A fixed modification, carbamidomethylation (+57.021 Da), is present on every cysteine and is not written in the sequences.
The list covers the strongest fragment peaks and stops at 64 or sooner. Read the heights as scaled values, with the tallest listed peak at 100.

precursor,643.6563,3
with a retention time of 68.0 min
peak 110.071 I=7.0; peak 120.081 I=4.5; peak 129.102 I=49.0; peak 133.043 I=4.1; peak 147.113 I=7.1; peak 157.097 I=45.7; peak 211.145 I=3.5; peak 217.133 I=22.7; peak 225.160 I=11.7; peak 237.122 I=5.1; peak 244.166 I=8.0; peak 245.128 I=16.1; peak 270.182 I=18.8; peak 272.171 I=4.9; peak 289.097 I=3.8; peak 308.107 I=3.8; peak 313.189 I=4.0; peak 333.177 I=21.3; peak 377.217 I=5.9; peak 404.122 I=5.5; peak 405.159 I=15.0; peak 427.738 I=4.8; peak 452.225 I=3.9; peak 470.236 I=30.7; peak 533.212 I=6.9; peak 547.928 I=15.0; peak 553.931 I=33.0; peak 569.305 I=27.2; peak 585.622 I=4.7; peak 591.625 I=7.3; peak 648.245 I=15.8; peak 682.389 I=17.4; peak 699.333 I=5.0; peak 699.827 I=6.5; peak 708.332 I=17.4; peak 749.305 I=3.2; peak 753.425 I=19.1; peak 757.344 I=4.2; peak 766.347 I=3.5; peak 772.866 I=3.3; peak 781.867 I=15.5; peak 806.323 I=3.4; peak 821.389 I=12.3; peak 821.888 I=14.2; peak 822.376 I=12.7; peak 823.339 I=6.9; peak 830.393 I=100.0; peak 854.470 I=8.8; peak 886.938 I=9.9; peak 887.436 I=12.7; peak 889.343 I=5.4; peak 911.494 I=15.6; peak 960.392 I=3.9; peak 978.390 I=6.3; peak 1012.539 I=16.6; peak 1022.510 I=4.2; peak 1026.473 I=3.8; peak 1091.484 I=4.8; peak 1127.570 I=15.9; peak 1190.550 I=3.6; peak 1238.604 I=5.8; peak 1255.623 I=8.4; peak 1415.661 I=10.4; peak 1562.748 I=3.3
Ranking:
  GVLPFCQDTGTAIVHGEK	very strong
Modifications: only the fixed ones; Molecular formula: C84H133N23O27S; Calculated mass: 1927.9462 Da; Share of listed intensity explained: 84%; Cleavages seen: 15 of 17; Neutral mass: 1927.947 Da
Fragment matches: imm H at 110.071; imm F at 120.081; a2+ at 129.102; imm C(cam) at 133.043; y1+ at 147.113; b2+ at 157.097; int. LP at 211.145; int. PF-CO at 217.133; int. PF at 245.128; b3+ at 270.182; int. CQ at 289.097; int. FC at 308.107; y3+ at 333.177; y7++ at 377.217; int. CQD at 404.122; int. PFC at 405.159; y8++ at 427.738; y4-H2O+ at 452.225; y4+ at 470.236; y15+++ at 553.931; y5+ at 569.305; y16+++ at 591.625; int. PFCQD at 648.245; y6+ at 682.389; y13-H2O++ at 699.333; y13-NH3++ at 699.827; y13++ at 708.332; y7+ at 753.425; y14-H2O++ at 772.866; y14++ at 781.867; y15-H2O++ at 821.389; y15-H2O++ isotope at 821.888; y15++ at 830.393; y8+ at 854.470; y16++ at 886.938; y16++ isotope at 887.436; y9+ at 911.494; y10+ at 1012.539; y11+ at 1127.570; y12-NH3+ at 1238.604; y12+ at 1255.623; y13+ at 1415.661

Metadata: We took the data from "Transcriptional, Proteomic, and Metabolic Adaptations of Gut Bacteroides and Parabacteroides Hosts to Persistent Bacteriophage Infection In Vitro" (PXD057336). Proteins were cut into peptides with trypsin. Data were collected with HCD fragmentation on Orbitrap Exploris 480.